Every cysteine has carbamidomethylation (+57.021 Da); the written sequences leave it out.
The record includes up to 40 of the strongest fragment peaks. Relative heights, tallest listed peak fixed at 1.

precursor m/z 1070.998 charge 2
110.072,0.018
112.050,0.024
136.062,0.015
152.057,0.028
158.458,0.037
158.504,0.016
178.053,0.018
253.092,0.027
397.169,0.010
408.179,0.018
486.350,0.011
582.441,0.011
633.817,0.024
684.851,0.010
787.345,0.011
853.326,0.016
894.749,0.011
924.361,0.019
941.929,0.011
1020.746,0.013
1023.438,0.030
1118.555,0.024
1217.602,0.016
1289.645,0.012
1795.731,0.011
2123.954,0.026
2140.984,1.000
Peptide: HDGEAEDVAVALNEQYQPR
P(correct): 60%
Competing matches: another sequence or form [40%]
Observed mass: 2139.981 Da
Annotation: 110.07 [imm H] | 253.09 [b2] | 853.33 [b8] | 924.36 [b9] | 1023.44 [b10] | 1118.56 [y9] | 2140.98 [parent]

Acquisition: Sampled organism(s): Escherichia coli. Minicells purified and lysed; anti-GFP pull-down of MS2-GFP-bound mRNA-protein complexes; on-bead trypsin digestion, C18 stage tips; nano-UPLC (Easy-nLC1000) 240-min gradient on Q Exactive Plus, HCD; MaxQuant/Perseus analysis. Experimental condition: strain: chi1488 (minicell-producing); material: minicells (cell poles); extract: anti-GFP pull-down of MS2-GFP-bound RNA, on-bead tryptic digest. Digestion: trypsin. The instrument in this experiment was Q Exactive Plus. Peaks come from MaxQuant's processed lists, in which most multiply charged fragments are given as 1+.